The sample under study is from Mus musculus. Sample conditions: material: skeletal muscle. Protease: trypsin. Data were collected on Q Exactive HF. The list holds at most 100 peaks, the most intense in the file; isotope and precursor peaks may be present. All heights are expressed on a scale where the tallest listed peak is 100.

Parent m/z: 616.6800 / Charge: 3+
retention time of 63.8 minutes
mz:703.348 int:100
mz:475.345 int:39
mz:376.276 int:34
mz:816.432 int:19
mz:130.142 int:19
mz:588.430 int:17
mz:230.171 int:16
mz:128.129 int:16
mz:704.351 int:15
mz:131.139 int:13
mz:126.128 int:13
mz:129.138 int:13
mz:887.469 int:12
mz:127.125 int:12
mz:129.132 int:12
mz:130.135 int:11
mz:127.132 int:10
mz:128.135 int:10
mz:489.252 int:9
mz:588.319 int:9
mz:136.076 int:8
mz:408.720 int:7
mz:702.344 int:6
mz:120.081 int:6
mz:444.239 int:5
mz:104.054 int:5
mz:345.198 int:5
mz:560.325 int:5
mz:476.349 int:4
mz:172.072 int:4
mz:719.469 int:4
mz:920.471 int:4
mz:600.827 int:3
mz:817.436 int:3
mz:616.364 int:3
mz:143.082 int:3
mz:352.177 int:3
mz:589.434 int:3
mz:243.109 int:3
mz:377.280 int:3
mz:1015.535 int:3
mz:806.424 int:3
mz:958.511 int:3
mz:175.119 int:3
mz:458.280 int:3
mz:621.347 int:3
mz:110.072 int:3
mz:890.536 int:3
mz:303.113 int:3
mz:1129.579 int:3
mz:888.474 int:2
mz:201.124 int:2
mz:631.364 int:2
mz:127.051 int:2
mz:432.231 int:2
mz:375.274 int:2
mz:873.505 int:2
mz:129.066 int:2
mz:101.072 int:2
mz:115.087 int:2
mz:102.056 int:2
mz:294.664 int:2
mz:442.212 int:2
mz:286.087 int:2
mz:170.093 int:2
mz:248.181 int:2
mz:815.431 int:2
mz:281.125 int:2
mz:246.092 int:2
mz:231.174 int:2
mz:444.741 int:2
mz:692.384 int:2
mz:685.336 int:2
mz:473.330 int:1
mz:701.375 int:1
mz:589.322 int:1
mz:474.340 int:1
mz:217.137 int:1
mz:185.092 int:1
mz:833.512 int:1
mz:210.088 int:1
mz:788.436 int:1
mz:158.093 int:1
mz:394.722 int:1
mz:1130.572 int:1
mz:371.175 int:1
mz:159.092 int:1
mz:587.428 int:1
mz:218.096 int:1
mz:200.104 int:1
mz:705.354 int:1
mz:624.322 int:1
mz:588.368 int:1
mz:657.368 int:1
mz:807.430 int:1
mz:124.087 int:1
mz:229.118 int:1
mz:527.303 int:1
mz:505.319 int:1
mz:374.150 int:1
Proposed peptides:
* [TMT6plex]-DSGVDIAAGNMLVK[TMT6plex] (strong)
Chemical formula: C74[13C]8H140N18[15N]2O25S
Explained intensity: 83%
Bond coverage: 13 of 13
Organism: Mus musculus
Observed mass: 1847.018 Da
Residues whose order the peaks leave open: none
Fragment annotation: 376.276 [y1], 475.345 [y2], 588.430 [y3], 719.469 [y4], 833.512 [y5], 890.536 [y6], 345.198 [b1], 432.231 [b2], 489.252 [b3], 588.319 [b4], 703.348 [b5], 816.432 [b6], 887.469 [b7], 958.511 [b8], 1015.535 [b9], 1129.579 [b10], 873.505 [y6-NH3], 685.336 [b5-H2O], 560.325 [a4], 788.436 [a6], 101.072 [int. AG-CO], 115.087 [int. AA-CO], 129.066 [int. AG], 143.082 [int. AA], 172.072 [int. GN], 200.104 [int. AAG], 201.124 [int. DI-CO], 218.096 [int. NM-CO], 229.118 [int. DI], 243.109 [int. AGN], 246.092 [int. NM], 303.113 [int. GNM], 374.150 [int. AGNM], 104.054 [M immonium], 230.171 [intact tag], 126.128 [reporter], 127.125 [reporter], 127.132 [reporter], 128.129 [reporter], 128.135 [reporter], 129.132 [reporter], 129.138 [reporter], 130.135 [reporter], 130.142 [reporter], 131.139 [reporter], 231.174 [intact tag 13C], 377.280 [y1 13C], 476.349 [y2 13C], 589.322 [b4 13C], 589.434 [y3 13C], 704.351 [b5 13C], 705.354 [b5 13C2], 817.436 [b6 13C], 888.474 [b7 13C]